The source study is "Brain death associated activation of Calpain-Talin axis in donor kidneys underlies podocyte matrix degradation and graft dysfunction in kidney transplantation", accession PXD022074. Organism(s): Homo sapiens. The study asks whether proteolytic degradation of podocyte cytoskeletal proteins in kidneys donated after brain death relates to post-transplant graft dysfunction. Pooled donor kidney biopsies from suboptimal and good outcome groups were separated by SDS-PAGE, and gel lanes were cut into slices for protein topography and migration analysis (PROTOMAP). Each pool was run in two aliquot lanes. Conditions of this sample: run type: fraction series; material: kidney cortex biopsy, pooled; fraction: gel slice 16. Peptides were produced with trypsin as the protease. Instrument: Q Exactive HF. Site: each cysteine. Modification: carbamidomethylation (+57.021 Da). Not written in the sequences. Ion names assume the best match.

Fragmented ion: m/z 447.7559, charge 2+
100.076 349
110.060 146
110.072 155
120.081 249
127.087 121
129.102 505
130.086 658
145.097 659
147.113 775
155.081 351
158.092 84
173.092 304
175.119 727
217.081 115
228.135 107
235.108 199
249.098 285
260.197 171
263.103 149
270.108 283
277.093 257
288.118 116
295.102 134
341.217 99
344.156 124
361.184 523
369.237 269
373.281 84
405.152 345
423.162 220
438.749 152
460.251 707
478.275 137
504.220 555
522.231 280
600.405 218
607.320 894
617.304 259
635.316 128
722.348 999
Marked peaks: 147.113: y1, 260.197: y2, 373.281: y3, 600.405: y5, 369.237: y6^2, 295.102: b2, 423.162: b3, 522.231: b4, 635.316: b5, 129.102: y1-H2O, 130.086: y1-NH3, 277.093: b2-H2O, 405.152: b3-H2O, 504.220: b4-H2O, 617.304: b5-H2O, 607.320: a5, 438.749: parent-H2O^2, 341.217: int(QVL), 478.275: int(HQVL), 110.072: Imm-H
First choice: (+42.01)-DHQVLIK [moderate]
Observed mass: 893.497 Da